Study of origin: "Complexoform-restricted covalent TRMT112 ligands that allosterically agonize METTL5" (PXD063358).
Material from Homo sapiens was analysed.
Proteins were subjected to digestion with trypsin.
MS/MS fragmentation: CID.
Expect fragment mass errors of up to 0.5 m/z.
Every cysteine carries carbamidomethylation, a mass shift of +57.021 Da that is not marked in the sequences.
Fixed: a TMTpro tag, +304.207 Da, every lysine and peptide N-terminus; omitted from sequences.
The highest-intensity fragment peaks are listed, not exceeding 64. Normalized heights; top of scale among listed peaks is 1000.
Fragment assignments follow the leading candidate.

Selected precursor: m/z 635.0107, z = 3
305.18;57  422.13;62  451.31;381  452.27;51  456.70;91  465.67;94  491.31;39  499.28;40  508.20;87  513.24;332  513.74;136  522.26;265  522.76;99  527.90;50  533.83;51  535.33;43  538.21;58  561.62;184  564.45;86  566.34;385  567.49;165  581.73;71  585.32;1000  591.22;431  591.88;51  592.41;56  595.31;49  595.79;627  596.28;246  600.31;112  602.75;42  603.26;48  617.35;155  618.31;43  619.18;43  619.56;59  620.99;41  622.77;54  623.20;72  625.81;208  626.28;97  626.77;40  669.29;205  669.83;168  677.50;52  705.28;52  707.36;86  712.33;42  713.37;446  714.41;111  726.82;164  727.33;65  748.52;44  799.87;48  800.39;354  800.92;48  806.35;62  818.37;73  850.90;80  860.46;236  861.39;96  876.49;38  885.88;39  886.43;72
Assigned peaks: 451.31 (y1 +K), 566.34 (y2 +D), 713.37 (y3 +F), 860.46 (y4 +F), 499.28 (b2 +HG), 465.67 (b7²⁺), 669.29 (b10²⁺ +LFF), 726.82 (b11²⁺ +D), 456.70 (b7-H2O²⁺), 513.24 (b8-H2O²⁺), 585.32 (a4), 595.79 (b9²⁺ or y7²⁺), 452.27 (y1 isotope), 567.49 (y2 isotope), 861.39 (y4 isotope)
Proposed sequence: HGGGTESLFFDK (prob. 99%)
Modified residues: only the fixed ones; Theoretical neutral mass: 1902.0133 Da; Bonds covered: 6 of 11; Observed mass: 1902.010 Da